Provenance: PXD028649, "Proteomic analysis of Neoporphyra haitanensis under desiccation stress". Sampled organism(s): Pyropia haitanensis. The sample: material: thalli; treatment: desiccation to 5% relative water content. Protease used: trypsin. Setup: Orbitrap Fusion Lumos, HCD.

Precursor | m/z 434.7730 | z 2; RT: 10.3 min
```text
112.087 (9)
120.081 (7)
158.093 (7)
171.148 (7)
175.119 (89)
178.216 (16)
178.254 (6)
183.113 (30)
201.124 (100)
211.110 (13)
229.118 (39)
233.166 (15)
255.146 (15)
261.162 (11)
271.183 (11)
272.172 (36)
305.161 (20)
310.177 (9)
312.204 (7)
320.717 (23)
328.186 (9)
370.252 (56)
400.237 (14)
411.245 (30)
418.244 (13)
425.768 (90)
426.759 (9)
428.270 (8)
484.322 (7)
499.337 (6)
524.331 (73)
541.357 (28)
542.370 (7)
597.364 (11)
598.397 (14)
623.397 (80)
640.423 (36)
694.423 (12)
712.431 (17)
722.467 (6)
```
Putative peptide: EVVLRPR
Probability correct: 99%
Lower-ranked matches: -
PTMs: none | Elemental formula: C38H69N13O10 | Precursor mass error: +2.8 ppm | Cleavages seen: 6 of 6 | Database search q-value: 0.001 | Protein match: Uncharacterized protein (I4F81_000062, A0ACC3BHT7)
Explained peaks: R-NH3 immonium at 112.09; y1-NH3 at 158.09; y1 at 175.12; a2 at 201.12; b2-H2O at 211.11; b2 at 229.12; y2-NH3 at 255.15; y4^2 at 271.18; y2 at 272.17; b3-H2O at 310.18; y5-NH3^2 at 312.20; y5^2 at 320.72; b3 at 328.19; y6^2 at 370.25; y3-NH3 at 411.25; precursor-H2O^2 at 425.77; y3 at 428.27; y4-NH3 at 524.33; y4 at 541.36; b5 at 597.36; y5-NH3 at 623.40; y5 at 640.42; b6 at 694.42; y6-NH3 at 722.47